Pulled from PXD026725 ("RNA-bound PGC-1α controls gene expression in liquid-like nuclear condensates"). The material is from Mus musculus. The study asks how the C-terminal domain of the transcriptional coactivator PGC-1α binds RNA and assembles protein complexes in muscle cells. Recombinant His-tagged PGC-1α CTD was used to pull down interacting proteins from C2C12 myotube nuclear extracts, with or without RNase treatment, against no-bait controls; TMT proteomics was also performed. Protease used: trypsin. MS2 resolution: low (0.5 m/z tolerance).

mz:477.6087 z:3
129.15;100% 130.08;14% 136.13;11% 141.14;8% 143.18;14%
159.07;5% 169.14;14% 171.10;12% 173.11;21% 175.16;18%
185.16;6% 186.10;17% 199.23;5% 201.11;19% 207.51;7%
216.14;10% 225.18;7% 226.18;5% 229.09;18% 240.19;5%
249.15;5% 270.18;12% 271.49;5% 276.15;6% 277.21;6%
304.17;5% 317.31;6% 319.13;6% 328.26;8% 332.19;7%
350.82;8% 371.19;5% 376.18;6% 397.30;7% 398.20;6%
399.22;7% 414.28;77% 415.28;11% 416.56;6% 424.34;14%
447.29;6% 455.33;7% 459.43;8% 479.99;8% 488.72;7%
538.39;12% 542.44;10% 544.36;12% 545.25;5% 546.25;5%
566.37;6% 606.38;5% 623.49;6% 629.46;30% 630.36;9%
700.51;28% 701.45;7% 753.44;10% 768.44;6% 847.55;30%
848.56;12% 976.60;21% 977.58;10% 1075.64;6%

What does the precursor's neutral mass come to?
Computed: 1429.804 Da. Method: (m/z − 1.00728) × 3.

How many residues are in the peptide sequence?
14 amino acid residues.

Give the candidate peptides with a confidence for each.
1. GKGIVEFASKPAAR 0.99

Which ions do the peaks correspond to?
- b_2-NH3, 169.14
- y_1, 175.16
- b_2, 186.10
- b_3-H2O, 225.18
- y_3, 317.31
- a_4, 328.26
- y_7++, 350.82
- y_4, 414.28
- y_4 iso1, 415.28
- y_8++, 424.34
- b_5, 455.33
- y_10++, 538.39
- y_5, 542.44
- b_6-H2O, 566.37
- y_12++, 623.49
- y_6, 629.46
- y_6 iso1, 630.36
- y_7, 700.51
- y_7 iso1, 701.45
- y_8, 847.55
- y_8 iso1, 848.56
- y_9, 976.60
- y_9 iso1, 977.58
- y_10, 1075.64

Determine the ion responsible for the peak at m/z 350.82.
m/z 350.82 is identified as y_7++, representing the last 7 residues (ASKPAAR), charge 2+.

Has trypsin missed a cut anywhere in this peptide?
The chain stayed uncut after K2, which makes 1.